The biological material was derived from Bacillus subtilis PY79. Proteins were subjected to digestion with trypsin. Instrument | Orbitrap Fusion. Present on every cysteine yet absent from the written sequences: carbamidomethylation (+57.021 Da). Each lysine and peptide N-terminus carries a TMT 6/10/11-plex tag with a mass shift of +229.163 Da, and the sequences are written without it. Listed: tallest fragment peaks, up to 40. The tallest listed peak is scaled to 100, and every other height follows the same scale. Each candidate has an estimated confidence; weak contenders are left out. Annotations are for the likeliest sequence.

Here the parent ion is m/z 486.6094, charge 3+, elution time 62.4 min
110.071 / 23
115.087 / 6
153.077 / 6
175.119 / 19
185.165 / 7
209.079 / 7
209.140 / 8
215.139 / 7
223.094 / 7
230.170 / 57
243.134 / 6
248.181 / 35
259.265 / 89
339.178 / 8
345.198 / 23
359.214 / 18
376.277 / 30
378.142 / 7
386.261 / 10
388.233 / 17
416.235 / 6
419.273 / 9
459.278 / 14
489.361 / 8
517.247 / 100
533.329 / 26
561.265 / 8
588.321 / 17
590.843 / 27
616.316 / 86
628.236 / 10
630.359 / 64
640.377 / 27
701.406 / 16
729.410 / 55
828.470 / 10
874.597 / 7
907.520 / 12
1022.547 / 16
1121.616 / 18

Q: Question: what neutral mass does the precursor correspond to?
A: 1456.806 Da, from (m/z − 1.00728) × 3.

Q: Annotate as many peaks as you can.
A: y(1) 175.119, y(3) 388.233, y(5) 630.359, b(1) 345.198, b(3) 517.247, b(4) 616.316, b(6) 828.470, a(4) 588.321, precursor²⁺ 729.410, internal-LE-CO 215.139, internal-LE 243.134, tag ion 230.170

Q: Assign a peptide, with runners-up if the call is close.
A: {"DGDVLVLENVR": "near certain"}

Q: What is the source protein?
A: Phosphoglycerate kinase (pgk, P40924), residues 108 to 118.

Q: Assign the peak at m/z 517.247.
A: m/z 517.247 is assigned as b(3), that is, the first 3 residues (DGD), charge 1+.

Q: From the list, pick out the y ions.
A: y1, y3 and y5.

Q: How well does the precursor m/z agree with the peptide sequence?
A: Since the calculated m/z is 486.6102, the error works out to -1.7 ppm.